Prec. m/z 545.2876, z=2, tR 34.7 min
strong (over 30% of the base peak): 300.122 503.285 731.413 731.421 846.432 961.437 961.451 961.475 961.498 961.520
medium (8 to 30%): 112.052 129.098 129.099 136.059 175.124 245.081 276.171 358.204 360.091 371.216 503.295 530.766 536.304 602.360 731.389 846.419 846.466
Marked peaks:
276.17 → y2
503.30 → y4
602.36 → y5
731.41 → y6
846.43 → y7
961.45 → y8
358.20 → y3-NH3
Putative peptide: KDDEVQVTR, firm, 99%
Precursor error: +13.2 ppm
Matched intensity: 28%
Bond coverage: 6 of 8
Species: Chlamydomonas reinhardtii
Observed mass: 1088.561 Da

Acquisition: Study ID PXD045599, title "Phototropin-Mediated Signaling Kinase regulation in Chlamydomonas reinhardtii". The origin of the sample is Chlamydomonas reinhardtii. The digest was prepared with trypsin. Spectra from TripleTOF 5600.